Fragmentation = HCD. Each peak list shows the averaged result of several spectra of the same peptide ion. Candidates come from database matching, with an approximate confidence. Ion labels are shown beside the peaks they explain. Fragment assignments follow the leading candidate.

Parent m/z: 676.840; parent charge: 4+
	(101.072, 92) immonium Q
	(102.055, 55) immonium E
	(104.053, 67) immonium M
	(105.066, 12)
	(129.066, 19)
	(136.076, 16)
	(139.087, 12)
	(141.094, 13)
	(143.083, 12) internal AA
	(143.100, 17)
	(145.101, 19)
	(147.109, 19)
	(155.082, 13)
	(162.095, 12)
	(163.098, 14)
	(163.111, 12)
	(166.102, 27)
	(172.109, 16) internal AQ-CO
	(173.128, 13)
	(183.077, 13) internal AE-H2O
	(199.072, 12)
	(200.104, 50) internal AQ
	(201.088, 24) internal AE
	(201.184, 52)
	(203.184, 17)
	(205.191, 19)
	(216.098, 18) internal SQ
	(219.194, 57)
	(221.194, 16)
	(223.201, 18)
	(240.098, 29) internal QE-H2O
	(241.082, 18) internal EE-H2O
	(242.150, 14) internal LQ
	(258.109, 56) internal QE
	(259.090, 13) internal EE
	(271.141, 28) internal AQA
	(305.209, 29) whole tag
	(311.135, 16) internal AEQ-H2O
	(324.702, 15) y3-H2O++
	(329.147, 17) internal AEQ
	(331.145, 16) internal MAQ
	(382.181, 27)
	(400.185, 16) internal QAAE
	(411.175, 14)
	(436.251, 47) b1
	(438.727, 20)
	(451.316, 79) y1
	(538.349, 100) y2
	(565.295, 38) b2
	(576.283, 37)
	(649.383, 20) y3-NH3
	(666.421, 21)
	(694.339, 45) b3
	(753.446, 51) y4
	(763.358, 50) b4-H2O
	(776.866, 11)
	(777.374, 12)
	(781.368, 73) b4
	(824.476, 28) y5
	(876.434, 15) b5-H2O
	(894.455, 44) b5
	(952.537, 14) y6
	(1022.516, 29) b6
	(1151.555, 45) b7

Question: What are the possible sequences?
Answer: [iTRAQ8plex]-MEESLQEMAQAAEQASQSK[iTRAQ8plex]
Confidence: near certain, 99%
Could also be: none

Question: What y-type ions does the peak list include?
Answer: y1, y2, y4, y5 and y6.